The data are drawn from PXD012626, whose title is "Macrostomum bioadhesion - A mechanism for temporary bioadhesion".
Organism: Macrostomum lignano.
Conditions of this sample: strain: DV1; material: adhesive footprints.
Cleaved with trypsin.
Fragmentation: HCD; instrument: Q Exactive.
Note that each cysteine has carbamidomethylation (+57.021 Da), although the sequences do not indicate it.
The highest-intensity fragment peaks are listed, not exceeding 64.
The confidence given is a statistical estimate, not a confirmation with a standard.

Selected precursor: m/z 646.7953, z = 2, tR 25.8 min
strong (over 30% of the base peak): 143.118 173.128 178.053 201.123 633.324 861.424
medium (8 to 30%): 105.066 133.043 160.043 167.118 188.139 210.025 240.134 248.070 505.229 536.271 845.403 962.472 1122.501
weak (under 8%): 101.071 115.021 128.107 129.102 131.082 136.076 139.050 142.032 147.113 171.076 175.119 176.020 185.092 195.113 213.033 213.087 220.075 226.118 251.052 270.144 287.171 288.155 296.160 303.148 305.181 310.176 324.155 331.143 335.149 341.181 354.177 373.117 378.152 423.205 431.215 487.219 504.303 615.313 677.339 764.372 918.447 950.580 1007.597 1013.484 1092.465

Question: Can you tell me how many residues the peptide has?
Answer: Residues: 11.

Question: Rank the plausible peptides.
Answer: SISCPDPPEYK - 99%

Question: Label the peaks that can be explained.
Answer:
y5: 633.324
a2: 173.128
b2: 201.123
Imm-C(cam): 133.043
y7: 845.403
y4: 536.271
y5-H2O: 615.313
internal-PPE: 324.155
y2: 310.176
y1-H2O: 129.102
b3: 288.155
y1: 147.113
y9: 1092.465
b3-H2O: 270.144
y7 2+: 423.205
internal-PPEY: 487.219
Imm-Y: 136.076
internal-CPD: 373.117

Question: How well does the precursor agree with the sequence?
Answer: A theoretical m/z of 646.7950 puts the error at +0.5 ppm.